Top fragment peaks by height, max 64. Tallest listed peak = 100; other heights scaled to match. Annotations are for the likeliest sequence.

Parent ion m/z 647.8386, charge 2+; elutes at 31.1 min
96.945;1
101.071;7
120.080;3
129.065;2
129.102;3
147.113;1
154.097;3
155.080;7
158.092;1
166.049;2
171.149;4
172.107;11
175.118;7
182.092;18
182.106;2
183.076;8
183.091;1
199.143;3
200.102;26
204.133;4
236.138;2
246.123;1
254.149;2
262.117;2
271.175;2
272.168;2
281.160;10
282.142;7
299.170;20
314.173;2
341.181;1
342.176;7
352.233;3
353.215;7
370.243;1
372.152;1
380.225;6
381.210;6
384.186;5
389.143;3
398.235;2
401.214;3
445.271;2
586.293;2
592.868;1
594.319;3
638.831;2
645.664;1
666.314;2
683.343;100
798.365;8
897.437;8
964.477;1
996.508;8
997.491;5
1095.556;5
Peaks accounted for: y1 at 175.118, y3 at 401.214, y6 at 586.293, y7 at 683.343, y7++ at 342.176, y8 at 798.365, y9 at 897.437, y10 at 996.508, b2 at 200.102, b3 at 299.170, b4 at 398.235, y1-NH3 at 158.092, y3-NH3 at 384.186, y7-NH3 at 666.314, b2-H2O at 182.092, b2-NH3 at 183.076, b3-H2O at 281.160, b3-NH3 at 282.142, b4-H2O at 380.225, b4-NH3 at 381.210, b6-H2O at 594.319, a1 at 101.071, a2 at 172.107, a3 at 271.175, a4 at 370.243, parent-H2O++ at 638.831, int(GA) at 129.065, int(PG) at 155.080, int(VV-CO) at 171.149, int(VV) at 199.143
Proposed sequence: QAVVVDPGGAPER, probability 0.99
Calculated mass: 1293.6677 Da; Mass error: -3.9 ppm; Explained intensity: 83%; Bond coverage: 8 of 12; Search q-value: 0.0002; Protein match: Putative Hydrolase, beta-lactamase-like (NITMOv2_3709, A0A0K2GGN3); Position in protein: 28-40; Observed mass: 1293.663 Da

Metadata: Source organism: Nitrospira moscoviensis. Experimental condition: run type: fraction series; strain: M-1; genome: NZ_CP011801.1; material: cells; medium: NOB mineral salts medium with nitrite; setting: membrane bioreactor, steady state; extract: soluble protein fraction, high pH reversed-phase fractionated; fraction: high pH fraction 2. The peptides come from proteins digested with trypsin. For these measurements the instrument was Q Exactive.